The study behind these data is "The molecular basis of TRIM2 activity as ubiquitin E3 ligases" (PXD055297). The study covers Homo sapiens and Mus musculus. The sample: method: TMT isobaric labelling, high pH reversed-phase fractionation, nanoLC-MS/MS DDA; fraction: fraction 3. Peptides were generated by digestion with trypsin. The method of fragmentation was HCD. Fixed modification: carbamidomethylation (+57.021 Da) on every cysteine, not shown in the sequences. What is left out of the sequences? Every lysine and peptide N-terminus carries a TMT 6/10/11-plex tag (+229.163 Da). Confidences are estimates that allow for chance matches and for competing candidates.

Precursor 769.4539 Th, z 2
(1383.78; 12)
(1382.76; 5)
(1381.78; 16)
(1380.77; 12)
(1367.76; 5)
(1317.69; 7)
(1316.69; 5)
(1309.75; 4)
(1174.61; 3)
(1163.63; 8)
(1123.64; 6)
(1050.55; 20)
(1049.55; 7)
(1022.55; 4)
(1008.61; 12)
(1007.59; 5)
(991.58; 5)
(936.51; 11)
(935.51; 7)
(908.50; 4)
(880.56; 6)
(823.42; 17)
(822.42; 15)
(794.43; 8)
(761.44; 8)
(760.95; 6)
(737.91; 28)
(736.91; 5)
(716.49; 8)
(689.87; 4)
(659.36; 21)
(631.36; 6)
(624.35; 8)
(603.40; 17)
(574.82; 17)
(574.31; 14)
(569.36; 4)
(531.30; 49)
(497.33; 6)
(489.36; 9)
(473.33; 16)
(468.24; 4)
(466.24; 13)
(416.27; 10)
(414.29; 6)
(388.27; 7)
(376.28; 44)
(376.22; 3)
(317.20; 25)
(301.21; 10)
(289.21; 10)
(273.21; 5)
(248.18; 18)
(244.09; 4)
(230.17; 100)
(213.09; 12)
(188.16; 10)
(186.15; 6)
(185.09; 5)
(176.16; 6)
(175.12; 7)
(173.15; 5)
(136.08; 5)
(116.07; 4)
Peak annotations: 376.28 y1 +K, 489.36 y2 +I, 603.40 y3 +N, 716.49 y4 +L, 317.20 b1 +S, 416.27 b2 +V, 531.30 b3 +D, 659.36 b4 +Q, 822.42 b5 +Y, 935.51 b6 +L, 1049.55 b7 +N, 289.21 a1, 388.27 a2, 631.36 a4, 136.08 immonium Y, 230.17 whole tag
Possible identities:
* SVDQYLNIK	very strong
Modifications: only the fixed ones
Chemical formula: C64[13C]8H118N14[15N]2O20
Theoretical neutral mass: 1536.8917 Da
Share of listed intensity explained: 45%